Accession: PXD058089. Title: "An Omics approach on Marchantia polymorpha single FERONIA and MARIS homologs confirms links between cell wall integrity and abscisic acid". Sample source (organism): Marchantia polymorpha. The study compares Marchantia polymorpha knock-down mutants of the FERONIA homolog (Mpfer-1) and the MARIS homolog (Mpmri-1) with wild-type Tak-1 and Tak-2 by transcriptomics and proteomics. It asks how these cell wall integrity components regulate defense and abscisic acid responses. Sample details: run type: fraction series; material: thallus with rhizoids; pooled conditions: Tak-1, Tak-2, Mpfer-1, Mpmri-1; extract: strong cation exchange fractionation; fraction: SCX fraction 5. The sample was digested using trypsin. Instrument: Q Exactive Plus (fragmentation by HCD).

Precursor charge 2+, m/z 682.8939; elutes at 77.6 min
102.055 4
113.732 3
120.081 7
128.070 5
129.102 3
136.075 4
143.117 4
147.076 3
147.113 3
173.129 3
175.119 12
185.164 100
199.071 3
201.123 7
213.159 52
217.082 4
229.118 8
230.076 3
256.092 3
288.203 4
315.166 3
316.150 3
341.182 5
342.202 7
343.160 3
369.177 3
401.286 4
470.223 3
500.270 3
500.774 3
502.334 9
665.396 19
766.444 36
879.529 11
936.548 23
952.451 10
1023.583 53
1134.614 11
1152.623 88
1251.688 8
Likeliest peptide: IVESGLTYTIIR, near certain, 99%
Mods: none
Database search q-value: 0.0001
Observed mass: 1363.773 Da
Order not shown by the fragments: none
Annotated peaks:
102.055 4 immonium E
113.732 3 ?
120.081 7 ?
128.070 5 ?
129.102 3 ?
136.075 4 immonium Y
143.117 4 ?
147.076 3 ?
147.113 3 ?
173.129 3 ?
175.119 12 y1
185.164 100 a2
199.071 3 int ES-H2O
201.123 7 int VE-CO
213.159 52 b2
217.082 4 int ES
229.118 8 int VE
230.076 3 ?
256.092 3 ?
288.203 4 y2
315.166 3 ?
316.150 3 int VES
341.182 5 ?
342.202 7 b3
343.160 3 ?
369.177 3 ?
401.286 4 y3
470.223 3 ?
500.270 3 ?
500.774 3 ?
502.334 9 y4
665.396 19 y5
766.444 36 y6
879.529 11 y7
936.548 23 y8
952.451 10 ?
1023.583 53 y9
1134.614 11 y10-H2O
1152.623 88 y10
1251.688 8 y11